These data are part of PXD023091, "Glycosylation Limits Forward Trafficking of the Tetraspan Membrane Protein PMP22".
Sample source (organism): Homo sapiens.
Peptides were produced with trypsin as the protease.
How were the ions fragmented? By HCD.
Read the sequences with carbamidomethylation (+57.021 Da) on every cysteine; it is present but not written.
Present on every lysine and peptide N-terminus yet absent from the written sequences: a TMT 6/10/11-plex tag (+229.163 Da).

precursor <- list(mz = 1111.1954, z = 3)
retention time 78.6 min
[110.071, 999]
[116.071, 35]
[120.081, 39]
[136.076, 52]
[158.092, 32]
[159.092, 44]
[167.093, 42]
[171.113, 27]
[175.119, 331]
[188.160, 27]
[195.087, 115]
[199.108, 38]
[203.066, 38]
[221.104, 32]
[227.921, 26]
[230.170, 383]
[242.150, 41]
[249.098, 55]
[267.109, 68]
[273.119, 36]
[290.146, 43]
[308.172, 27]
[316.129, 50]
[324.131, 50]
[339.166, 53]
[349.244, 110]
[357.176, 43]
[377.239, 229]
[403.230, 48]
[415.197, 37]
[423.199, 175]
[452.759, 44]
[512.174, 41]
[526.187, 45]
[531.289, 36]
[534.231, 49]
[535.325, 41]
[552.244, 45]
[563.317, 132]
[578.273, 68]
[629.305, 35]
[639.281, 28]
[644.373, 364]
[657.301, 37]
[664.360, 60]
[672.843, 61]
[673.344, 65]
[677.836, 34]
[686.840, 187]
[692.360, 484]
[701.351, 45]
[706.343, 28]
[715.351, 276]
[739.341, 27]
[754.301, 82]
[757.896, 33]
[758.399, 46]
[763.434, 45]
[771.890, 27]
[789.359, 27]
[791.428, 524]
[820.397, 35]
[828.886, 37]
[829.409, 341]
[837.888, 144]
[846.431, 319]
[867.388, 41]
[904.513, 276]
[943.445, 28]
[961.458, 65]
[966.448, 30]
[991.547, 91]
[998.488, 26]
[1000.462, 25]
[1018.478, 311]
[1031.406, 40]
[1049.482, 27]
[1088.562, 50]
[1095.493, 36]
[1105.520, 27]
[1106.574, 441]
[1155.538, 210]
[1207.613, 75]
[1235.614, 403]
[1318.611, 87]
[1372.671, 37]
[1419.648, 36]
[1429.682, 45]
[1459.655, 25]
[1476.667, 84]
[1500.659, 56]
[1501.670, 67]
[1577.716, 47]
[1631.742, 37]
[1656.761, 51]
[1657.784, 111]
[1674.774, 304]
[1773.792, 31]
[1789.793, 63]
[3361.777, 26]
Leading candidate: FWEVISDEHGIDPTGTYHGDSDLQLDR (secure)
Modified residues: only the fixed ones
Formula: C144[13C]4H216N37[15N]O50
Calculated mass: 3330.5632 Da
Precursor mass error: +0.3 ppm
Bond coverage: 25 of 26
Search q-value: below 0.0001
Taxon: Homo sapiens
Residues the ladder does not order: S21-D22
Peak identities:
immonium H: 110.07
immonium F: 120.08
immonium Y: 136.08
y1-NH3: 158.09
immonium W: 159.09
HG-CO internal: 167.09
GI internal: 171.11
y1: 175.12
HG internal: 195.09
PT internal: 199.11
SD internal: 203.07
tag ion: 230.17
LQ internal: 242.15
EH-H2O internal: 249.10
EH internal: 267.11
y2-NH3: 273.12
y2: 290.15
HGI internal: 308.17
WE internal: 316.13
EHG internal: 324.13
a1: 349.24
DLQ internal: 357.18
b1: 377.24
y3: 403.23
WEV internal: 415.20
HGID internal: 423.20
y4: 531.29
a2: 535.33
b2: 563.32
y10 2+: 578.27
y5: 644.37
PTGTYH internal: 657.30
a3: 664.36
b9-H2O 2+: 677.84
b9 2+: 686.84
b3: 692.36
b10-H2O 2+: 706.34
b10 2+: 715.35
a4: 763.43
b11 2+: 771.89
y14 2+: 789.36
b4: 791.43
b12-H2O 2+: 820.40
y15-H2O 2+: 828.89
b12 2+: 829.41
y15 2+: 837.89
y7: 846.43
b5: 904.51
y8-H2O: 943.45
y8: 961.46
b6: 991.55
b16-H2O 2+: 998.49
y9-H2O: 1000.46
y9: 1018.48
b7-H2O: 1088.56
precursor-NH3 3+: 1105.52
b7: 1106.57
y10: 1155.54
a8: 1207.61
b8: 1235.61
y11: 1318.61
b9: 1372.67
y12: 1419.65
b10: 1429.68
y13-NH3: 1459.66
y13: 1476.67
y14: 1577.72
y15-H2O: 1656.76
y15: 1674.77
y16: 1789.79